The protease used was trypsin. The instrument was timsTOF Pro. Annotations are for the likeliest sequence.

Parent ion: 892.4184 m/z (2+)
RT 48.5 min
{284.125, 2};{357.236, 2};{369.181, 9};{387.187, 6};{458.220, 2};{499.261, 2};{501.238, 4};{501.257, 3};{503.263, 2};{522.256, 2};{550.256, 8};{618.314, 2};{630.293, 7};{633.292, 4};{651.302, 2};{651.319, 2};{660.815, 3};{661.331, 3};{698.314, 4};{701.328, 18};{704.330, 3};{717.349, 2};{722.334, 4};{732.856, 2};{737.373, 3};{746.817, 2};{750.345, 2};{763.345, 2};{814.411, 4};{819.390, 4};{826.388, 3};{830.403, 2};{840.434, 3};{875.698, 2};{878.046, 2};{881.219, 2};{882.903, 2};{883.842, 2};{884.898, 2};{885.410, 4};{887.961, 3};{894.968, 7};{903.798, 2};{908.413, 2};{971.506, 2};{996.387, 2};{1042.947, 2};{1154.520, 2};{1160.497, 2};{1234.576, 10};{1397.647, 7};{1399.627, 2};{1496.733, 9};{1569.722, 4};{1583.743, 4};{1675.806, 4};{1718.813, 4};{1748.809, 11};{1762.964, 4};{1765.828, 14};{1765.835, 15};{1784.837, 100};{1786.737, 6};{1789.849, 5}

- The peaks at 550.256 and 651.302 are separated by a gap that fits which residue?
  A difference of 101.046 is observed; it matches threonine (T), residue mass 101.048.

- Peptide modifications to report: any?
  No.

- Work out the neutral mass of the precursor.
  Evaluating 2 × (m/z − 1.00728) gives 1782.822 Da.

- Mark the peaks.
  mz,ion
501.238,y3 +YYR
630.293,y4 +E
830.403,y6 +IS
1234.576,y10
1397.647,y11 +Y
1496.733,y12 +V
1583.743,y13 +S
387.187,b4
550.256,b5 +Y
651.302,b6 +T
722.334,b7 +A
1154.520,b11
819.390,y14-NH3++
369.181,b4-H2O
633.292,b6-H2O
704.330,b7-H2O
522.256,a5

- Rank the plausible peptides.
  EASVYTAMTISEYYR
Estimated confidence: 99%

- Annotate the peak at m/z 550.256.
  m/z 550.256 is labelled b5, which refers to the first 5 residues (EASVY), charge 1+.

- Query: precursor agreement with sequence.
  Taking 892.4140 as the calculated m/z, the error equals +4.9 ppm.

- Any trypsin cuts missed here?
  There are none.

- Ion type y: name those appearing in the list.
  y3, y4, y6, y10, y11, y12 and y13.